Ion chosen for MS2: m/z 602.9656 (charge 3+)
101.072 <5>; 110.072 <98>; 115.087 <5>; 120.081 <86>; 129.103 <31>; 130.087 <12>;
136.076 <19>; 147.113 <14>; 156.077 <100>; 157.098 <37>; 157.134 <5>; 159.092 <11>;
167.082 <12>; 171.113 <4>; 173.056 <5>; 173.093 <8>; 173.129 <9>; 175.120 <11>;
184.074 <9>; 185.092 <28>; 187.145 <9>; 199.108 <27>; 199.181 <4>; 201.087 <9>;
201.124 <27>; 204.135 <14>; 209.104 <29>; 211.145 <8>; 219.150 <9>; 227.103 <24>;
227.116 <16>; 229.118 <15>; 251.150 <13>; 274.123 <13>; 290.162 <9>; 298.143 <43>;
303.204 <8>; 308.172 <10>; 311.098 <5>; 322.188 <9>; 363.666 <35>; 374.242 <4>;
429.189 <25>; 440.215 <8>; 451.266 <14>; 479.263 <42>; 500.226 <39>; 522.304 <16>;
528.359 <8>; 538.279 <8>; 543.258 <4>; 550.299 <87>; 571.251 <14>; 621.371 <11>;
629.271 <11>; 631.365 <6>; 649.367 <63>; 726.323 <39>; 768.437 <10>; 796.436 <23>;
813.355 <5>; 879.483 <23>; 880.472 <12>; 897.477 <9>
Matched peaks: 156.08 y1; 227.12 y2; 429.19 y4; 500.23 y5; 629.27 y6; 726.32 y7; 363.67 y7^2; 813.36 y8; 229.12 b2; 479.26 b4; 550.30 b5; 649.37 b6; 796.44 b7; 897.48 b8; 209.10 y2-H2O; 201.12 a2; 451.27 a4; 522.30 a5; 621.37 a6; 768.44 a7; 157.10 internal PS-CO; 167.08 internal PS-H2O; 171.11 internal AV; 173.09 internal EA-CO; 185.09 internal PS; 199.11 internal TP; 201.09 internal EA; 227.10 internal PE; 251.15 internal LH; 274.12 internal AMA; 308.17 internal HAV; 322.19 internal LHA; 571.25 internal PEAMAA; 110.07 immonium H; 120.08 immonium F
Proposed sequence: DLLHAVFTPSPEAMAAH (0.99)
PTMs: none | Error: -1.2 ppm | Bond coverage: 13 of 16 | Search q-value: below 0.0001 | Observed mass: 1805.875 Da | Residues the ladder does not order: D1-L2, L3-H4, M14-A15

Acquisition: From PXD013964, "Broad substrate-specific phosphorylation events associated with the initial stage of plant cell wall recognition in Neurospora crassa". Organism of origin: Neurospora crassa. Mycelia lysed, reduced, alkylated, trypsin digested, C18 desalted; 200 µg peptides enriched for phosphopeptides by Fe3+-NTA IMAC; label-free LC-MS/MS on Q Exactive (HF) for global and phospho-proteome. Sample conditions: strain: FGSC 2489; genotype: wild type; medium: Vogel's salts, pre-grown on 2% sucrose; treatment: D-galacturonic acid + L-rhamnose; dose: 1 mM each; time: 2 minute. Digestion enzyme: trypsin.